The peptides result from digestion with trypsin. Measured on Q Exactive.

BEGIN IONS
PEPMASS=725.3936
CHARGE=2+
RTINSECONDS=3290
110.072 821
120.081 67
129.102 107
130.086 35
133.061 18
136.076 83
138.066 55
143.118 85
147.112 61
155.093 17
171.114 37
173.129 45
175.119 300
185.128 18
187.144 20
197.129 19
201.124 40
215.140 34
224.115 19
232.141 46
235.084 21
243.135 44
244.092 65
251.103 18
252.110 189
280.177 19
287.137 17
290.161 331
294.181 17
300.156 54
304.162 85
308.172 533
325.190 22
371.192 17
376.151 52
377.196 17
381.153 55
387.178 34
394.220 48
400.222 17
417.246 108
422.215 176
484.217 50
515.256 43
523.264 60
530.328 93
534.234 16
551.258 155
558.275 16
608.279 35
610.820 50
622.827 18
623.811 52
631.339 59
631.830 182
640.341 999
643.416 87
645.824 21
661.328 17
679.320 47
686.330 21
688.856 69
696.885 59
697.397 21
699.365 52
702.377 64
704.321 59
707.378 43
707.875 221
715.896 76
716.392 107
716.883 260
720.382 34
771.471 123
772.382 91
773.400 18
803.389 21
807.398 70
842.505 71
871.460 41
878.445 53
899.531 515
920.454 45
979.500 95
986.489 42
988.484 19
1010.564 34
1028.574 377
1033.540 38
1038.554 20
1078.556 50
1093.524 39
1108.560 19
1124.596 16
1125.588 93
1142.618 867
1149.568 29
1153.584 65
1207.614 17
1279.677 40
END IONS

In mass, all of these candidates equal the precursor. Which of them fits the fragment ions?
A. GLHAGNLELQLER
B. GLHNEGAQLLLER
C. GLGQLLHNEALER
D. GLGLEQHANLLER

Answer: B
Compare the matched b and y ions: 11 for A, 21 for B, 8 for C and 10 for D.

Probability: 0.99
Labelled peaks: 110.072 -> immonium H, 143.118 -> a2, 171.114 -> b2, 175.119 -> y1, 215.140 -> int LE-CO, 224.115 -> int HN-CO, 243.135 -> int LE, 244.092 -> int NE, 252.110 -> int HN, 280.177 -> a3, 287.137 -> y2-NH3, 290.161 -> b3-H2O, 304.162 -> y2, 308.172 -> b3, 381.153 -> int HNE, 394.220 -> a4, 400.222 -> y3-NH3, 417.246 -> y3, 422.215 -> b4, 523.264 -> a5, 530.328 -> y4, 534.234 -> b5-NH3, 551.258 -> b5, 608.279 -> b6, 631.339 -> y11-H2O++, 631.830 -> y11-NH3++, 640.341 -> y11++, 643.416 -> y5, 679.320 -> b7, 696.885 -> y12++, 716.392 -> parent-H2O++, 716.883 -> parent-NH3++, 771.471 -> y6, 842.505 -> y7, 899.531 -> y8, 920.454 -> b9, 1010.564 -> y9-H2O, 1028.574 -> y9, 1033.540 -> b10, 1124.596 -> y10-H2O, 1125.588 -> y10-NH3, 1142.618 -> y10, 1279.677 -> y11